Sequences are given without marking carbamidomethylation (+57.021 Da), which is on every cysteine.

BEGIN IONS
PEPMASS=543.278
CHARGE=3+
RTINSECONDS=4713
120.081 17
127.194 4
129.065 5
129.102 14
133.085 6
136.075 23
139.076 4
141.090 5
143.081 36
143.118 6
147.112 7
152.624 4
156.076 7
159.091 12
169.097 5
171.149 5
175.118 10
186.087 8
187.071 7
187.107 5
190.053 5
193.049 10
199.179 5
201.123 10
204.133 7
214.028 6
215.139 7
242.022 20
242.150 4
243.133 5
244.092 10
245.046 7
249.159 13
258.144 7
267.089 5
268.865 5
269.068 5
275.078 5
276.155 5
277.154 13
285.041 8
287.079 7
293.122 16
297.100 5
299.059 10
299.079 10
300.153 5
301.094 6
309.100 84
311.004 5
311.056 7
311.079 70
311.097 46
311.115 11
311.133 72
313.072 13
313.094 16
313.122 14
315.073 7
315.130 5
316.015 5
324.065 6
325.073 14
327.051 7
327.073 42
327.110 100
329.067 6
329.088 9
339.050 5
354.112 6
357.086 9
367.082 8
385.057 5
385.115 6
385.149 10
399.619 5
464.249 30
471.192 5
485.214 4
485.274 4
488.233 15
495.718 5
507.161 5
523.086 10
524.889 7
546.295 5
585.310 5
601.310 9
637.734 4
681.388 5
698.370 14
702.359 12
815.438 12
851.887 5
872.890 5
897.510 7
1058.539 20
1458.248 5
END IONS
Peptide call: AAAGGELGWLTHPYGK, 90%
Elemental formula: C75H110N20O21
Explained intensity: 16%
Protein: Ephrin type-A receptor 2 (EPHA2, P29317)
Location: 35-50
Organism: Homo sapiens
Observed mass: 1626.812 Da
Specificity: one end was not made by the enzyme
Order not fixed by the main ion series: A3-L7, G8-W9, P13-Y14
Ion assignments: {"129.10": "y1-H2O", "136.08": "immonium Y", "143.08": "b2", "147.11": "y1", "159.09": "immonium W", "187.11": "y2-NH3", "204.13": "y2", "464.25": "y4", "601.31": "y5", "702.36": "y6", "815.44": "y7", "1058.54": "y9"}

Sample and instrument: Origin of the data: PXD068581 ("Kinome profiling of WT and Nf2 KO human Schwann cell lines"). The sample was prepared from Homo sapiens. Sample conditions: strain: hTERT ipn02.3 2lambda Schwann cell line; material: cultured Schwann cells; genotype: NF2 knockout; clone: NF2 knockout clone 3; medium: DMEM with 10% fetal bovine serum; extract: multiplexed kinase inhibitor bead (MIB) enrichment. enzyme=trypsin. MS instrument: Q Exactive HF | fragmentation: HCD.